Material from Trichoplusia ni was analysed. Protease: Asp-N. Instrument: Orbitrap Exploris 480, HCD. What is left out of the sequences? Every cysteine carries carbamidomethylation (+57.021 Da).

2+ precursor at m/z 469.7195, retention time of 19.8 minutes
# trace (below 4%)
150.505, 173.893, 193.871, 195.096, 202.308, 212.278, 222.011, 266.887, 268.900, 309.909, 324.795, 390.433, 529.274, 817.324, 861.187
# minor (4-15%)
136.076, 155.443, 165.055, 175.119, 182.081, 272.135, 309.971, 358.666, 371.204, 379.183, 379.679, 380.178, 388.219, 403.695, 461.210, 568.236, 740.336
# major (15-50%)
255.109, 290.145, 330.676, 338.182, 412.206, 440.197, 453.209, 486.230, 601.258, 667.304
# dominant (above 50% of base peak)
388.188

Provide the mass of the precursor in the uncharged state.
937.424 Da = 2 × (m/z − 1.00728).

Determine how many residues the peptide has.
7 residues.

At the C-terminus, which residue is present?
It is tyrosine (Y).

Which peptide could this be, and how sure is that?
- DRVDDRY (confidence 0.99)

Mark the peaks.
immonium Y 136.08; y1 182.08; b2-17 255.11; b2 272.14; y2 338.18; b3 371.20; b6(2+) 379.18; y6-17(2+) 403.70; y6(2+) 412.21; y3 453.21; precursor-17(2+) 461.21; b4 486.23; y4 568.24; b5 601.26; y5 667.30; b6-17 740.34

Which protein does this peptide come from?
Zinc finger CCCH domain-containing protein 13-like (LOC113493248, A0A7E5VF55), residues 547 to 553.

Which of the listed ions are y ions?
y1, y2, y3, y4, y5 and y6.

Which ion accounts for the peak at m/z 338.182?
The signal at m/z 338.182 is annotated y2: the last 2 residues (RY), charge 1+.